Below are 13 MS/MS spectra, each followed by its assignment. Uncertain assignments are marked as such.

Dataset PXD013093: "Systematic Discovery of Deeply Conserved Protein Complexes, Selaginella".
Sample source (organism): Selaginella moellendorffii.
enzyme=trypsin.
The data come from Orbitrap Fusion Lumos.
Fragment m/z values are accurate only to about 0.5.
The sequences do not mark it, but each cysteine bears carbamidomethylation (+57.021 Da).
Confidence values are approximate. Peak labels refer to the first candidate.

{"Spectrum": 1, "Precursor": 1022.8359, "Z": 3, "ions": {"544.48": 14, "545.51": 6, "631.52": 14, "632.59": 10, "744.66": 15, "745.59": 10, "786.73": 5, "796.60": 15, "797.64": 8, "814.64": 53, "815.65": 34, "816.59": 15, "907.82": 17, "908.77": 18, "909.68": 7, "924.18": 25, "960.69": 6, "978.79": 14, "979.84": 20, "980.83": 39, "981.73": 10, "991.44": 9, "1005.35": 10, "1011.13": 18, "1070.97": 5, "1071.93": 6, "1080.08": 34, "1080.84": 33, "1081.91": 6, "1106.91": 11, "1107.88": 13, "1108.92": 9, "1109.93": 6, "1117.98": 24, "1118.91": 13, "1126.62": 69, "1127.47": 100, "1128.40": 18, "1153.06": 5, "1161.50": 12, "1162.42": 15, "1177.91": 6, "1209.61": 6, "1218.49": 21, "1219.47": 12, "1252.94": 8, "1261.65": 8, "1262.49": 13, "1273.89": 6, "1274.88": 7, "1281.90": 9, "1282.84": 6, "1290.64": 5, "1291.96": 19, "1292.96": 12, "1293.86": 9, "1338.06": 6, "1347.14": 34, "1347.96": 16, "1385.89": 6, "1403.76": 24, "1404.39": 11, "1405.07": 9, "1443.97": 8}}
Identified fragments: {"y5": 544.48, "y6": 631.52, "y7": 744.66, "y8": 907.82, "y9": 978.79, "y10": 1106.91, "y11": 1177.91, "y20++": 991.44, "y23++": 1126.62, "y26++": 1291.96, "b8": 814.64, "b21++": 980.83, "b23++": 1080.08, "b25++": 1218.49, "b26++": 1261.65, "y9-H2O": 960.69, "y12-H2O": 1274.88, "b8-H2O": 796.60, "b26-H2O++": 1252.94, "y5 isotope": 545.51, "b8-H2O isotope": 797.64, "b8 isotope": 815.65}
Top hit: IAIGESGWPSSGGDGATTEN[+0.9840]AQAYLSGLINK at M+1
Confidence: 0.60
Next best: IAIGESGWPSSGGDGATTENAQ[+0.9840]AYLSGLINK at M+1 0.20; IAIGESGWPSSGGDGATTENAQAYLSGLINK at M+2 0.10
Deamidation and a 13C precursor both add about 1 Da.

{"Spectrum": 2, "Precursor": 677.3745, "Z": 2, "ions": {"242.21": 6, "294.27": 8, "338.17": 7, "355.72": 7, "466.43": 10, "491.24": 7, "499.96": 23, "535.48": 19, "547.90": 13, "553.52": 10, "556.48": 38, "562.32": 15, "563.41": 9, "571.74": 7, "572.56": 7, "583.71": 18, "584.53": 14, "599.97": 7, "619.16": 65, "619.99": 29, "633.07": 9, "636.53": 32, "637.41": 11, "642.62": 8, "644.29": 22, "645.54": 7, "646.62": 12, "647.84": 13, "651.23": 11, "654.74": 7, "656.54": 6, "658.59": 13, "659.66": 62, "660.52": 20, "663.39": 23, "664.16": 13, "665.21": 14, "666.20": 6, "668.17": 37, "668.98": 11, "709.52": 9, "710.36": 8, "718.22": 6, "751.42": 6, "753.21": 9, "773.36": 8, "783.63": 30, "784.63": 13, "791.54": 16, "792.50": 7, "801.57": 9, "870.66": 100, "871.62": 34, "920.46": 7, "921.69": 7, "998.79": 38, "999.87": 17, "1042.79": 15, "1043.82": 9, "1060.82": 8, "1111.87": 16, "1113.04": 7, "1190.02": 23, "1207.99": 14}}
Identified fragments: {"y2": 294.27, "y4": 535.48, "y5": 636.53, "y6": 783.63, "y7": 870.66, "y8": 998.79, "y8++": 499.96, "y9": 1111.87, "y9++": 556.48, "b9": 1060.82, "b4-H2O": 466.43, "b5-H2O": 553.52, "b7-H2O": 801.57, "b9-H2O": 1042.79, "parent-H2O++": 668.17, "y5 isotope": 637.41, "y6 isotope": 784.63, "y7 isotope": 871.62, "y8 isotope": 999.87, "b9-H2O isotope": 1043.82, "y9 isotope": 1113.04}
Top hit: Q[+0.9840]LLQSFTQLFK
Confidence: 0.95
Stretches of unproven order: Q1-L2, Q8-L9, F10-K11

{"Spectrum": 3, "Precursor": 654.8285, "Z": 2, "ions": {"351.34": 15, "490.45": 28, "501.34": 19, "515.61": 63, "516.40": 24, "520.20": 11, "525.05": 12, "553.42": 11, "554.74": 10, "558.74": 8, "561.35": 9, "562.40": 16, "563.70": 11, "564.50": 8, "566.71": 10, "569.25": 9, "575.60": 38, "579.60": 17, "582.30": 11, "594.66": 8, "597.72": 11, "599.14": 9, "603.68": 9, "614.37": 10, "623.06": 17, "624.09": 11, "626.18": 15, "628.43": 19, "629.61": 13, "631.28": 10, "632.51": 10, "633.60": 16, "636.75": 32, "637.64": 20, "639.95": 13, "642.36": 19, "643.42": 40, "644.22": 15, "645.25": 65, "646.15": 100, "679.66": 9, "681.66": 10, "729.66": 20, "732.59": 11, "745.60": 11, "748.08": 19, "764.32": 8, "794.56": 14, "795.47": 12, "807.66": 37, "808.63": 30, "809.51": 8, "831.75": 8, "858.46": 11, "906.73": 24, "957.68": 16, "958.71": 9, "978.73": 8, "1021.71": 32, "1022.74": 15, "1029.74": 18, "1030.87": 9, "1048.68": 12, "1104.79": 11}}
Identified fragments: {"y3": 351.34, "y5": 579.60, "y7": 807.66, "y8": 906.73, "y9": 1021.71, "y10++": 575.60, "b5": 501.34, "b9": 957.68, "b10": 1104.79, "parent-H2O++": 645.25, "b9 isotope": 958.71, "y9 isotope": 1022.74}
Top hit: ASQDVDLEVFGK at M+1
Confidence: 0.99
Stretches of unproven order: A1-S2, D6-L7, E8-V9, G11-K12

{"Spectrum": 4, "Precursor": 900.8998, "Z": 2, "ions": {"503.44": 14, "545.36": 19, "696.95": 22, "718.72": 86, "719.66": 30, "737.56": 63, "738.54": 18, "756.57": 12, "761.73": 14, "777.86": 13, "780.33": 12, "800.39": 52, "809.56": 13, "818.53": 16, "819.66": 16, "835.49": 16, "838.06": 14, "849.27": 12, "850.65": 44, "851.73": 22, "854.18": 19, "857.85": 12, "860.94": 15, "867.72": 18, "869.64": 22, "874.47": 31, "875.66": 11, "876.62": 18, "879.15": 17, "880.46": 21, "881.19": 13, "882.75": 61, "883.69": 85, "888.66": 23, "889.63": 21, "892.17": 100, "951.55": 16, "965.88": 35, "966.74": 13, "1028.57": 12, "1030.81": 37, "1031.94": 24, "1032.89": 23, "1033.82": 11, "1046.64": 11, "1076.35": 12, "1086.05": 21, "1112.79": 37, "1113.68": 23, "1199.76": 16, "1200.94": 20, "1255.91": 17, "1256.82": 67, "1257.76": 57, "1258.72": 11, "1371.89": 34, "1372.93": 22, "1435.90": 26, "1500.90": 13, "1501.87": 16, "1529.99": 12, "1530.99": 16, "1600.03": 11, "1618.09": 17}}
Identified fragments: {"y5": 503.44, "y7": 737.56, "y8": 850.65, "y10": 1112.79, "y11": 1199.76, "y12": 1256.82, "y13": 1371.89, "y15": 1529.99, "y17++": 857.85, "b6": 545.36, "b10": 951.55, "b15": 1500.90, "b9-H2O": 818.53, "b11-H2O": 1046.64, "parent-H2O++": 892.17, "y7 isotope": 738.54, "y8 isotope": 851.73, "y10 isotope": 1113.68, "y12 isotope": 1257.76, "y13 isotope": 1372.93, "b15 isotope": 1501.87}
Top hit: SPSGTDGSFDIYASDGPK
Confidence: 0.99
Stretches of unproven order: P2-S3, G4-T5, F9-D10, Y12-A13, S14-D15, G16-K18

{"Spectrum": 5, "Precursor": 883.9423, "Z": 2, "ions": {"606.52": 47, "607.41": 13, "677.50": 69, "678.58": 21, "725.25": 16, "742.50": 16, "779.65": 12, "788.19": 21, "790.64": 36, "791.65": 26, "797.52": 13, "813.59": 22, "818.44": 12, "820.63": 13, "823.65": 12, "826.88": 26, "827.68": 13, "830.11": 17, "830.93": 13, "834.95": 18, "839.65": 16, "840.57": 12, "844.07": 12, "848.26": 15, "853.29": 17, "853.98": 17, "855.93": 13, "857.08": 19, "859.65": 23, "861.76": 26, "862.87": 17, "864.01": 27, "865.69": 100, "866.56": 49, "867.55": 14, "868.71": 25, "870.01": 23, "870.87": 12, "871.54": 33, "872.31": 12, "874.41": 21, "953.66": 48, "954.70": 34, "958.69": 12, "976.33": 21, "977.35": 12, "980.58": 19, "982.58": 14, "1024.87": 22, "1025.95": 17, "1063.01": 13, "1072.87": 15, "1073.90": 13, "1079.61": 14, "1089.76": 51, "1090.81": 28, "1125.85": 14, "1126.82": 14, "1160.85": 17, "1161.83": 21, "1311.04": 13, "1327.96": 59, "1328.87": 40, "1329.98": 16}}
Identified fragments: {"y5": 606.52, "y6": 677.50, "y7": 790.64, "y8": 953.66, "y9": 1024.87, "y10": 1125.85, "y12": 1327.96, "b8": 742.50, "b9": 813.59, "b11": 1089.76, "b10-H2O": 958.69, "y5 isotope": 607.41, "y6 isotope": 678.58, "y8 isotope": 954.70, "y9 isotope": 1025.95, "b11 isotope": 1090.81, "y12 isotope": 1328.87}
Top hit: GGPNLSDTAYIATTQTR at M+1
Confidence: 0.99
Stretches of unproven order: G1-L5, S6-D7, T13-R17

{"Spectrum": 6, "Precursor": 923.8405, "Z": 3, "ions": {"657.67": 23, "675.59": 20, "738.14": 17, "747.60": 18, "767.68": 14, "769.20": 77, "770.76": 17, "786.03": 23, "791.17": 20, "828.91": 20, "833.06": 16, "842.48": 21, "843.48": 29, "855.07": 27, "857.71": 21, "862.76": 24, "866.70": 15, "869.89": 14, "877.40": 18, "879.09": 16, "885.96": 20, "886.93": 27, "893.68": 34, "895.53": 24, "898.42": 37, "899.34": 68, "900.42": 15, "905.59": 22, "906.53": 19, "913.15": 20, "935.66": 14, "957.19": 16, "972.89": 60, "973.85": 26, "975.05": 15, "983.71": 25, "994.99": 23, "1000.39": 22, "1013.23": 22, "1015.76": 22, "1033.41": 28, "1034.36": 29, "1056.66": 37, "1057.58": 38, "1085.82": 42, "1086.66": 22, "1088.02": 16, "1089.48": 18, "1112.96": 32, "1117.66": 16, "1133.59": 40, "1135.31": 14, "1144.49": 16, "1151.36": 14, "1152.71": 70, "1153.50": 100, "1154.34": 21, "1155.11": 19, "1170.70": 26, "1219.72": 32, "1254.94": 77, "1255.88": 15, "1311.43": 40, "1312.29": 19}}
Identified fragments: {"y6": 657.67, "y7": 770.76, "y8": 857.71, "y9": 972.89, "y10": 1085.82, "y16++": 866.70, "y18++": 983.71, "y21++": 1133.59, "b16++": 898.42, "b20++": 1112.96, "b24++": 1311.43, "y9 isotope": 973.85, "y10 isotope": 1086.66}
Top hit: LM[+15.9949]ELGLEPHFLSEGLLDSLLNVAIK at M+2
Confidence: 0.99
Stretches of unproven order: L1-L4, G5-E7, P8-H9, F10-L15, N21-I24

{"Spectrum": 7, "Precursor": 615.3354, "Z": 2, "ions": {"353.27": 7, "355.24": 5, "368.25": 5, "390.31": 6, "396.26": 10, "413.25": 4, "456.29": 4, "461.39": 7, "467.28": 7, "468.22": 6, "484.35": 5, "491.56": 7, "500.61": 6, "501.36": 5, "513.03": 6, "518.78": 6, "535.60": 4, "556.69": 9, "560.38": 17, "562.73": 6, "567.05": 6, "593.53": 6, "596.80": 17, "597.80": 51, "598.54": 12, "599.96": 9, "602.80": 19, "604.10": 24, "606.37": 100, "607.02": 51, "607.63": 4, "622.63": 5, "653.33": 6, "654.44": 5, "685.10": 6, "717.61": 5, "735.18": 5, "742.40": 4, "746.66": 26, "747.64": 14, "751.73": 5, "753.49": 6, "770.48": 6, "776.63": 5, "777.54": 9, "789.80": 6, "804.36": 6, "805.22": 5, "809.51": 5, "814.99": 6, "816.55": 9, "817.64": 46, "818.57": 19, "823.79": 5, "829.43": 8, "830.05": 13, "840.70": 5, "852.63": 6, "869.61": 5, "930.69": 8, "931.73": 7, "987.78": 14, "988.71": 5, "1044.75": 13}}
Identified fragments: {"y4": 390.31, "y5": 461.39, "y6": 560.38, "y7": 746.66, "y8": 817.64, "y9": 930.69, "y10": 987.78, "y11": 1044.75, "b6": 484.35, "b9": 840.70, "b5-NH3": 396.26, "b6-NH3": 467.28, "parent-H2O++": 606.37, "y7 isotope": 747.64, "y8 isotope": 818.57, "y10 isotope": 988.71}
Top hit: ANGGLAWVATAAK
Confidence: 0.99
Stretches of unproven order: A1-N2, T10-K13

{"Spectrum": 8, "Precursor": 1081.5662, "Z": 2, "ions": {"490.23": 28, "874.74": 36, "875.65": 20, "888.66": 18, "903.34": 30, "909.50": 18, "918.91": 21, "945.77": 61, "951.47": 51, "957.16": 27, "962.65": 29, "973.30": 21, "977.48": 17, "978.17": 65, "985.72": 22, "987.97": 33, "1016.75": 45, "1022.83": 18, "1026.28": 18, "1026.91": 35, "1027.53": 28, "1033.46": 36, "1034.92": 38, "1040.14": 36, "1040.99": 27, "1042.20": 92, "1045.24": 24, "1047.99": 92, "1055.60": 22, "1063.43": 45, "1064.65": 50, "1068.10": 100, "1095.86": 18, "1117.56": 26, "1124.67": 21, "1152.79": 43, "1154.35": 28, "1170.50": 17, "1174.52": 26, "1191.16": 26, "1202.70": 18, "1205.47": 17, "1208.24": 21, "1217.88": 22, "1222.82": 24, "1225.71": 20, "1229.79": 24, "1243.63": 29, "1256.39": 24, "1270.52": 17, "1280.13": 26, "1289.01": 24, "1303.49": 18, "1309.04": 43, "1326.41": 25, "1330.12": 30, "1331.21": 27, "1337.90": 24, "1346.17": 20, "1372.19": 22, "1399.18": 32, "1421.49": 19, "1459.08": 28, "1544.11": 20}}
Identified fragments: {"y8": 874.74, "y9": 945.77, "y10": 1016.75, "y13": 1330.12, "y14": 1459.08, "b9": 962.65, "b12": 1217.88, "b13": 1289.01, "y4 or b5": 490.23, "y8 isotope": 875.65, "y13 isotope": 1331.21}
Top hit: YGGLVTIEEIAAAN[+0.9840]GIVDLDK
Confidence: 0.35

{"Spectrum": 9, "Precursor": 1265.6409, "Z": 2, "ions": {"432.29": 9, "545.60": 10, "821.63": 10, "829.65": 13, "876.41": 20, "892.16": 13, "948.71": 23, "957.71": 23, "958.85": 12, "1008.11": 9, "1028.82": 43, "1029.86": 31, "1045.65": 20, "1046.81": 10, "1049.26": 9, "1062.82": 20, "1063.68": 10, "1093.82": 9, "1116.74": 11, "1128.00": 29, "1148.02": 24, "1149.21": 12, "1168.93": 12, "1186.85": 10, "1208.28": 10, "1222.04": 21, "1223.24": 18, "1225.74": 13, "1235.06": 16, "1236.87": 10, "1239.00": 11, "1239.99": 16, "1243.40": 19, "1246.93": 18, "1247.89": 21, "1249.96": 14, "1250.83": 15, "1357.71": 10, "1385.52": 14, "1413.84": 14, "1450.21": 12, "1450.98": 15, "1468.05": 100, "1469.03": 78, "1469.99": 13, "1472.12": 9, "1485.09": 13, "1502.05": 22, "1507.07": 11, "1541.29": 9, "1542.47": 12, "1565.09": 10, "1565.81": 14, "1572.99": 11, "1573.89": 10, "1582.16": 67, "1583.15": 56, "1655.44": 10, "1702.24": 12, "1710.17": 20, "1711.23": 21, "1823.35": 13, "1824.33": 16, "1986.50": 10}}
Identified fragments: {"y3": 432.29, "y4": 545.60, "y7": 829.65, "y8": 957.71, "y9": 1028.82, "y10": 1128.00, "y13": 1468.05, "y14": 1582.16, "y15": 1710.17, "y16": 1823.35, "b8": 948.71, "b9": 1062.82, "b13": 1502.05, "b14": 1572.99, "y11-NH3": 1239.00, "y13-NH3": 1450.98, "y14-NH3": 1565.09, "b9-NH3": 1045.65, "b13-NH3": 1485.09, "y8 isotope": 958.85, "y9 isotope": 1029.86, "b9-NH3 isotope": 1046.81, "b9 isotope": 1063.68, "y13 isotope": 1469.03, "b14 isotope": 1573.89, "y14 isotope": 1583.15, "y15 isotope": 1711.23, "y16 isotope": 1824.33}
Top hit: AFNM[+15.9949]NLLQNPDQVAQNGLLAWR at M+1
Confidence: 0.90
Stretches of unproven order: A1-L6, P10-Q12, N16-L18, A20-R22

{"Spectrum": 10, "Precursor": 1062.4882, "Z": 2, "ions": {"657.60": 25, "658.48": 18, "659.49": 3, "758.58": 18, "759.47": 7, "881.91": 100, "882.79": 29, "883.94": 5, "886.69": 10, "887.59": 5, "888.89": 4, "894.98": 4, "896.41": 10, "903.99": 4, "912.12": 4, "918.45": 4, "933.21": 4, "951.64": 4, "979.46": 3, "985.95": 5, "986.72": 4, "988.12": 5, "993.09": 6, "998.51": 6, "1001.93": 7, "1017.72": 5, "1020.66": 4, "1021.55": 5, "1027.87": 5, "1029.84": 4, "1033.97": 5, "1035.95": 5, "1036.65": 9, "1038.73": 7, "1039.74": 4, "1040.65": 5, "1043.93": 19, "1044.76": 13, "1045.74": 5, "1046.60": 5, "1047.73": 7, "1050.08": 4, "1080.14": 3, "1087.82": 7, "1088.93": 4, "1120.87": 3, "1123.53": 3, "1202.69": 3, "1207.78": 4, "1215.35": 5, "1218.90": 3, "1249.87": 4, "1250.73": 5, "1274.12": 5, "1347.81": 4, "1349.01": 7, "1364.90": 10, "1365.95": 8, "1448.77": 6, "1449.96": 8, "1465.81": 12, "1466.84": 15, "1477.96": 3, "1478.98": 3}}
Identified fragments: {"y6": 657.60, "y8": 886.69, "y11": 1249.87, "y12": 1364.90, "y13": 1477.96, "b8": 1036.65, "b12": 1465.81, "b12-NH3": 1448.77, "b6 or y7": 758.58, "y8 isotope": 887.59, "y12 isotope": 1365.95, "y13 isotope": 1478.98}
Top hit: NGM[+15.9949]YYLDYTVQTPGEAQR at M+2
Confidence: 0.30
Next best: NGM[+15.9949]YYLDYTVQTPGEAQ[+0.9840]R at M+1 0.10; N[+0.9840]GM[+15.9949]YYLDYTVQTPGEAQR at M+1 0.05
Deamidation and a 13C precursor both add about 1 Da.

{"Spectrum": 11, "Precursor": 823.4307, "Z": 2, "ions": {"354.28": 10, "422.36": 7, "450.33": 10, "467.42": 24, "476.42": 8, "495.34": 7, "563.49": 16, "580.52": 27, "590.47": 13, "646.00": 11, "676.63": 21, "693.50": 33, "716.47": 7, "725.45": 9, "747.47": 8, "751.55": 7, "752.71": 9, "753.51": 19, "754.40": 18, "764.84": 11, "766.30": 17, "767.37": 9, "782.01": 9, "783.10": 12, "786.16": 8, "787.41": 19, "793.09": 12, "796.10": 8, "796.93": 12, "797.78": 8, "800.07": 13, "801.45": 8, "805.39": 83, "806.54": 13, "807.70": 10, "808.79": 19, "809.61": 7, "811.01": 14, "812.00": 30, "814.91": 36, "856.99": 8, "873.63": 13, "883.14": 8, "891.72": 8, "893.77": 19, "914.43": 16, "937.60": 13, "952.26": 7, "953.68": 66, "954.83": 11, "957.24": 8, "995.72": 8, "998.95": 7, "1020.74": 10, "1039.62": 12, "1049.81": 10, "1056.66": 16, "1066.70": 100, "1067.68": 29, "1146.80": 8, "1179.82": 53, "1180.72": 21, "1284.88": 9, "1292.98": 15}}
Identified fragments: {"y4": 476.42, "y5": 590.47, "y6": 753.51, "y8": 953.68, "y9": 1066.70, "y10": 1179.82, "y11": 1292.98, "b4": 354.28, "b5": 467.42, "b6": 580.52, "b7": 693.50, "b9": 893.77, "b10": 1056.66, "b12": 1284.88, "b5-NH3": 450.33, "b6-NH3": 563.49, "b7-NH3": 676.63, "b10-NH3": 1039.62, "parent-H2O++": 814.91, "y8 isotope": 954.83, "y9 isotope": 1067.68, "y10 isotope": 1180.72}
Top hit: PANALIIEAYNNSQK
Confidence: 0.99
Stretches of unproven order: P1-A4, E8-A9, S13-K15

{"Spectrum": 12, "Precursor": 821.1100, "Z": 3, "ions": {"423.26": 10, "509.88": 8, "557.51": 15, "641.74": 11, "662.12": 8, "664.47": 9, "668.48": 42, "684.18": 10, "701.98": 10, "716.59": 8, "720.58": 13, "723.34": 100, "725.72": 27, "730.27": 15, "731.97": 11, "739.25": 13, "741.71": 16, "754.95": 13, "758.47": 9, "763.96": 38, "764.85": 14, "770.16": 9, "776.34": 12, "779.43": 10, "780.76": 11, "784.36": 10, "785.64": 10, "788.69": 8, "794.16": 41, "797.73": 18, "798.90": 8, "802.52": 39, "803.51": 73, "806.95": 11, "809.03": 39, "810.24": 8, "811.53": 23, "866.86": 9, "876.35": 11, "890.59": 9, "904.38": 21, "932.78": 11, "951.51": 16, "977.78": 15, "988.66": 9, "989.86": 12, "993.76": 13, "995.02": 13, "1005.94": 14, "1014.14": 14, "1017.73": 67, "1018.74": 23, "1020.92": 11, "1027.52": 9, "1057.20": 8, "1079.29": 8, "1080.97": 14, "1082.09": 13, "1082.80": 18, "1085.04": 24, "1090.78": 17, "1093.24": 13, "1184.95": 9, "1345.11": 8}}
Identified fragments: {"y5": 668.48, "y6": 725.72, "y13++": 723.34, "b7": 741.71, "b9": 1017.73, "b13++": 720.58, "b14++": 763.96, "b19++": 1020.92, "b20++": 1085.04, "b9 isotope": 1018.74}
Top hit: REVEVGAYLPPVESLPGFVQFK
Confidence: 0.50

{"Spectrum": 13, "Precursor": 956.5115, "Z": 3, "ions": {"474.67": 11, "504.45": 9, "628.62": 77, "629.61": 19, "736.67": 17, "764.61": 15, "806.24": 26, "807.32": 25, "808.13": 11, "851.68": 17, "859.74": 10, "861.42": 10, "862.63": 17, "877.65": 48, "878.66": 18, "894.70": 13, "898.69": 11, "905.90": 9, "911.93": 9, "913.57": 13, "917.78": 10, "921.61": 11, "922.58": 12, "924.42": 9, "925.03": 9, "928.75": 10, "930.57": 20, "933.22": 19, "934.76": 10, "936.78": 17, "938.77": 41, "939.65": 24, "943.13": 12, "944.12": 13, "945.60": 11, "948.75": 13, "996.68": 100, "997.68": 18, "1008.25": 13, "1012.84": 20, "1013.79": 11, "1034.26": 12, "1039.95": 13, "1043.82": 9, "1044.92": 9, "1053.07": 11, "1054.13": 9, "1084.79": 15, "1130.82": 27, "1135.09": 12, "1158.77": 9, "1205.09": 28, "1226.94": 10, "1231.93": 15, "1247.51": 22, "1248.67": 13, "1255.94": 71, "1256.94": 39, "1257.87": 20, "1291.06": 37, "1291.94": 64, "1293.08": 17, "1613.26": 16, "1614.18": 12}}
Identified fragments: {"y8": 851.68, "y9": 948.75, "y11": 1158.77, "y12": 1255.94, "y12++": 628.62, "y16++": 806.24, "y17++": 862.63, "y21++": 1053.07, "y25++": 1291.06, "b7": 764.61, "b8": 877.65, "y9-H2O": 930.57, "y19-H2O++": 938.77, "y10-H2O or y21-H2O++": 1043.82, "b8 isotope": 878.66, "y12 isotope": 1256.94}
Top hit: ATDVDVYIPVAIAVNAPPLPGANAEVYK
Confidence: 0.85
Stretches of unproven order: A1-D3, V4-Y7, P9-A11, A13-A16, P18-L19, G21-K28